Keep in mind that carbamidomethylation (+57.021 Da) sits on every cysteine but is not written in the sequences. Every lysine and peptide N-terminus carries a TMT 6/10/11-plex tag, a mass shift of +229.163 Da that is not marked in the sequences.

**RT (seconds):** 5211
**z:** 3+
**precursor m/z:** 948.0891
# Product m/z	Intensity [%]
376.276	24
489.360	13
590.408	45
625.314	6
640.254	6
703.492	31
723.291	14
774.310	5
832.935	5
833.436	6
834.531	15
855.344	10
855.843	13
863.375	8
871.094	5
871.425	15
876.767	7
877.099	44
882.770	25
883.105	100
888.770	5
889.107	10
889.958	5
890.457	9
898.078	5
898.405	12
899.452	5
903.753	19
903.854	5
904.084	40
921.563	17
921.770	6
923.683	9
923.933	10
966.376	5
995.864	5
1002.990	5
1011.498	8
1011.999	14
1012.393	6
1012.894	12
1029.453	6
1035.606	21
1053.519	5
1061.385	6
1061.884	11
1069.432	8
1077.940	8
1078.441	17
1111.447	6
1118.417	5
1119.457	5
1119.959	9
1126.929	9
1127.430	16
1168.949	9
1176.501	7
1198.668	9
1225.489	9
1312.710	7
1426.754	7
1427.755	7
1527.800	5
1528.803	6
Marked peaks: y1 at 376.276 | y2 at 489.360 | y3 at 590.408 | y4 at 703.492 | y5 at 834.531 | y6 at 921.563 | y7 at 1035.606 | y8 at 1198.668 | y9 at 1312.710 | y10 at 1426.754 | y11 at 1527.800 | y12(2+) at 832.935 | y13(2+) at 889.958 | y15(2+) at 1011.498 | b3 at 640.254 | b16(2+) at 1126.929 | y15-NH3(2+) at 1002.990 | b4-H3PO4 at 723.291 | b6-H3PO4 at 966.376 | b12-H3PO4(2+) at 855.344 | b14-H2O(2+) at 995.864 | b15-H2O(2+) at 1061.385 | b16-H3PO4(2+) at 1077.940 | b16-NH3(2+) at 1118.417 | b17-NH3(2+) at 1168.949 | b18-NH3(2+) at 1225.489 | y12(2+)+i at 833.436 | b12-H3PO4(2+)+i at 855.843 | y13(2+)+i at 890.457 | y15(2+)+i at 1011.999 | b15-H2O(2+)+i at 1061.884 | b16-H3PO4(2+)+i at 1078.441 | b16(2+)+i at 1127.430 | y10+i at 1427.755 | y11+i at 1528.803
Interpretation: S[Phospho]NET[Phospho]NENHTNNYNSMITIK
Match confidence: very high, 99%
Share of listed intensity explained: 50%
Bonds covered: 15 of 18
Protein: Uncharacterized protein (PF3D7_1013200, Q8IJR3)
Protein positions: 353-371
Organism: Plasmodium falciparum
Stretches of unproven order: S1-E3, N5-E6

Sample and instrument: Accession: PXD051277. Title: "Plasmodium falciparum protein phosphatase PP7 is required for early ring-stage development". This sample is of Plasmodium falciparum 3D7 origin. Sample conditions: strain: 3D7 DiCre PP7-HA:loxP; material: schizonts (saponin-lysed parasite pellet); medium: RPMI 1640 with Albumax II in human erythrocytes; extract: SMOAC phosphopeptide enrichment, basic reversed-phase fractionation; tmt channels: vehicle (DMSO) vs rapamycin-induced PP7 disruption, 5 each; fraction: fraction 4. For digestion, trypsin was used. Run on Orbitrap Eclipse, fragmented with CID.